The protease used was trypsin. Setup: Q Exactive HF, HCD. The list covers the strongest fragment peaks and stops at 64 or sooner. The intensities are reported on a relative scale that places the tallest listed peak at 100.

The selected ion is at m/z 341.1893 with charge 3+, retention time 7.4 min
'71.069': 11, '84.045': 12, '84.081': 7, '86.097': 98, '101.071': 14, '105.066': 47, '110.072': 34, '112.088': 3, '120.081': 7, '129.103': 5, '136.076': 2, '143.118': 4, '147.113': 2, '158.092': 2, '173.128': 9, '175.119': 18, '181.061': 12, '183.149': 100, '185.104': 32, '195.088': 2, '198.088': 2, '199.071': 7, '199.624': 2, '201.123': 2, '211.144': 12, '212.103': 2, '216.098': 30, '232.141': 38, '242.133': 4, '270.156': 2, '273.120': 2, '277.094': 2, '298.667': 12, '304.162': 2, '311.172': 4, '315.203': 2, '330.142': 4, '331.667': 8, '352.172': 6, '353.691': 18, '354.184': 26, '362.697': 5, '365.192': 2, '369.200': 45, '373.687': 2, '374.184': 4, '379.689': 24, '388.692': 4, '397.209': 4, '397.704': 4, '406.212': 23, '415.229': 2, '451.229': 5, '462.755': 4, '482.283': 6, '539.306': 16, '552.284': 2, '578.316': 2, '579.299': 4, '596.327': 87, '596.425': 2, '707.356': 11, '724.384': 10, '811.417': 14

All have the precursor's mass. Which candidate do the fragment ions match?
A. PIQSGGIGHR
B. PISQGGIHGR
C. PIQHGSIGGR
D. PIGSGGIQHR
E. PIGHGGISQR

The answer is B.

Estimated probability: 99%
Fragment assignments: 84.045 = Imm-Q-17; 86.097 = Imm-L/I; 101.071 = Imm-Q; 110.072 = Imm-H; 112.088 = Imm-R-17; 158.092 = y1-17; 173.128 = int(IS-28); 175.119 = y1; 183.149 = a2; 185.104 = y3^2; 195.088 = int(HG); 198.088 = int(SQ-18); 201.123 = int(IS); 211.144 = b2; 216.098 = int(SQ); 232.141 = y2; 242.133 = y7^3; 270.156 = y5^2; 273.120 = int(SQG); 298.667 = y6^2; 330.142 = int(SQGG); 352.172 = y3-17; 354.184 = y7-17^2; 362.697 = y7^2; 365.192 = int(GGIH); 369.200 = y3; 397.209 = y8-18^2; 406.212 = y8^2; 462.755 = y9^2; 482.283 = y4; 539.306 = y5; 579.299 = y6-17; 596.327 = y6; 707.356 = y7-17; 724.384 = y7; 811.417 = y8